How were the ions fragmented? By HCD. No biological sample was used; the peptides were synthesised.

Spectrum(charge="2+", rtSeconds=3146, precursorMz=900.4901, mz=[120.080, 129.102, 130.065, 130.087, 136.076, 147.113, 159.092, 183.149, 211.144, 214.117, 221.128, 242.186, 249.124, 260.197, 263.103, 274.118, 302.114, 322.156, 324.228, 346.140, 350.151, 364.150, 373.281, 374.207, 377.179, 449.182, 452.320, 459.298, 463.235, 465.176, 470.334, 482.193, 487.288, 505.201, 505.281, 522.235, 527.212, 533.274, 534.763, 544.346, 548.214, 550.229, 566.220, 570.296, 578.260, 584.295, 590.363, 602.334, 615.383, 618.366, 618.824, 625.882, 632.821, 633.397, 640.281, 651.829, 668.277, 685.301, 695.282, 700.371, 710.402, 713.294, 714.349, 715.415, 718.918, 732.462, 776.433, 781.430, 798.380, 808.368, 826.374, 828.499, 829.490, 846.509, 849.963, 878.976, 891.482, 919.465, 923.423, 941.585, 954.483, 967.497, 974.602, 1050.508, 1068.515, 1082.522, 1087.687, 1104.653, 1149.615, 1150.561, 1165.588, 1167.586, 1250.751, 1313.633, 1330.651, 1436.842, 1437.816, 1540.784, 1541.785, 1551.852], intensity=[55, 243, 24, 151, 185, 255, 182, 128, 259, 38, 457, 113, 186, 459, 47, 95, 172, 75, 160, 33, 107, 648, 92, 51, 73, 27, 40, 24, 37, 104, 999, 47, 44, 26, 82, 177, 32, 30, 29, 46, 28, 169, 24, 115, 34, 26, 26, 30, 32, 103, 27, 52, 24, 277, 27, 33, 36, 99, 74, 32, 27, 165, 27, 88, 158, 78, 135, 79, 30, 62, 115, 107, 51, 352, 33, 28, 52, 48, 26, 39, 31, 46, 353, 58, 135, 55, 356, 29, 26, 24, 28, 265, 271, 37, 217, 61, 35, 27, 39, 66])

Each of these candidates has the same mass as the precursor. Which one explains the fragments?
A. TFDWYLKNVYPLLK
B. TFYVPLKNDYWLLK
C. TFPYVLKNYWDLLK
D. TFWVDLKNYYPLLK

Answer: A
Matched b and y ions by option: 29 for A, 9 for B, 9 for C and 14 for D.

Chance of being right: 99%
Annotated peaks:
- immonium F, 120.08
- y1-18, 129.10
- y1-17, 130.09
- immonium Y, 136.08
- y1, 147.11
- immonium W, 159.09
- PL-28 internal, 183.15
- PL internal, 211.14
- NV internal, 214.12
- a2, 221.13
- y2-18, 242.19
- b2, 249.12
- y2, 260.20
- FD internal, 263.10
- DW-28 internal, 274.12
- DW internal, 302.11
- WY-28 internal, 322.16
- PLL internal, 324.23
- b3-18, 346.14
- WY internal, 350.15
- b3, 364.15
- y3, 373.28
- YPL internal, 374.21
- NVY internal, 377.18
- FDW internal, 449.18
- y4-18, 452.32
- WYL internal, 463.24
- DWY internal, 465.18
- y4, 470.33
- YPLL internal, 487.29
- KNVY internal, 505.28
- a4, 522.24
- b8(2+), 534.76
- y9(2+), 544.35
- b4, 550.23
- DWYL internal, 578.26
- b9(2+), 584.30
- y10(2+), 625.88
- y5, 633.40
- a5, 685.30
- b5-18, 695.28
- y11-17(2+), 710.40
- b5, 713.29
- b11(2+), 714.35
- y11(2+), 718.92
- y6, 732.46
- y12(2+), 776.43
- a6, 798.38
- b6-18, 808.37
- b6, 826.37
- y7, 846.51
- y13(2+), 849.96
- precursor-18(2+), 891.48
- y8, 974.60
- b8-18, 1050.51
- b8, 1068.52
- y9, 1087.69
- b9-17, 1150.56
- b9, 1167.59
- y10, 1250.75
- b10, 1330.65
- y11, 1436.84
- b12, 1540.78
- b12 M+1, 1541.79
- y12, 1551.85